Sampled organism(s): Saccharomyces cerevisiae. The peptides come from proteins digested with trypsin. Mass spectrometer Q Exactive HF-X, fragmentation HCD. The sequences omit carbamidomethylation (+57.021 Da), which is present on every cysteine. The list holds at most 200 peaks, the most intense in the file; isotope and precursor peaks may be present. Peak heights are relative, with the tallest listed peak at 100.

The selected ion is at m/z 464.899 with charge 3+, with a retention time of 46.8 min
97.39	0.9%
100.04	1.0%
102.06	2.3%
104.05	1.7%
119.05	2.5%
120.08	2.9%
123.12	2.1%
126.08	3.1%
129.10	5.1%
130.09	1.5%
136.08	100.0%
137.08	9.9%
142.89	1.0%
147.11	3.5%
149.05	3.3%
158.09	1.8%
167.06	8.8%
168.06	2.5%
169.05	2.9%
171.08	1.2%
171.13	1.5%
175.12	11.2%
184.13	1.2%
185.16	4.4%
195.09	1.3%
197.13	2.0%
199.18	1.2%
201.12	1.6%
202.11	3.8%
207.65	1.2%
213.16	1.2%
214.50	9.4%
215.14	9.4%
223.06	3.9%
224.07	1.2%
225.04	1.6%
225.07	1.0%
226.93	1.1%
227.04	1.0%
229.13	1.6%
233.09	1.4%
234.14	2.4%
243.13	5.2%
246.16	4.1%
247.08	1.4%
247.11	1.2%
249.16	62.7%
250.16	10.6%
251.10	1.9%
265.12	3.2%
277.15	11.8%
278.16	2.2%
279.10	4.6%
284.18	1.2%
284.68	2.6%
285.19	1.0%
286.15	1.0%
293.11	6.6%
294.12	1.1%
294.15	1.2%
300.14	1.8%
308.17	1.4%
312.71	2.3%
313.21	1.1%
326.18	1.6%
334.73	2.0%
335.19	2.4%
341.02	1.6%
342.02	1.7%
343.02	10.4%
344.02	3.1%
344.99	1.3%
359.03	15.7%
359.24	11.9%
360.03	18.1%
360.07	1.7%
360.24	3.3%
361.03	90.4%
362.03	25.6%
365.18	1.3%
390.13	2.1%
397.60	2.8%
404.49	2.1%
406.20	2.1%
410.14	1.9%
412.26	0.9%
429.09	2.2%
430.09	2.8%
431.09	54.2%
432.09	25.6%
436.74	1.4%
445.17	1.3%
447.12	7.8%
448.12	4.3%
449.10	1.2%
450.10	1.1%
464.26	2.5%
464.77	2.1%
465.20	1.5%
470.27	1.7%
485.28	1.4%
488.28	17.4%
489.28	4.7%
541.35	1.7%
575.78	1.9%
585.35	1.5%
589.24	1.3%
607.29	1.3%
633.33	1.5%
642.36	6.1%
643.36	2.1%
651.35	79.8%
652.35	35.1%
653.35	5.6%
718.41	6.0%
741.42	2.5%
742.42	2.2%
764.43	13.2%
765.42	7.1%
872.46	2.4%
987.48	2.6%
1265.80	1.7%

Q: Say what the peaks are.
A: 147.11 [y1 +K]; 234.14 [y2 +S]; 335.19 [y3 +T]; 642.36 [y6 +GHI]; 741.42 [y7 +V]; 872.46 [y8 +M]; 436.74 [y8++]; 987.48 [y9 +D]; 575.78 [y10++ +Y]; 243.13 [b2 +LE]; 406.20 [b3 +Y]; 129.10 [y1-H2O]; 130.09 [y1-NH3]; 215.14 [a2]; 294.15 [internal VGH]; 308.17 [internal GHI]; 410.14 [internal YDM]; 102.06 [imm. E]; 104.05 [imm. M]; 136.08 [imm. Y]; 137.08 [imm. Y isotope]; 643.36 [y6 isotope]; 742.42 [y7 isotope]

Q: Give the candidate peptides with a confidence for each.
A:
1) LEYDMVGHITSK | 0.99

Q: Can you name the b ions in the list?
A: b2 and b3.

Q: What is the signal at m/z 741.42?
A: The peak at m/z 741.42 is the ion y7, which here means the last 7 residues (VGHITSK), charge 1+.

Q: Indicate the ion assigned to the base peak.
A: The peak at m/z 136.08 is imm. Y: the immonium ion of tyrosine.

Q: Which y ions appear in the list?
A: y1, y2, y3, y6, y7, y8, y9 and y10.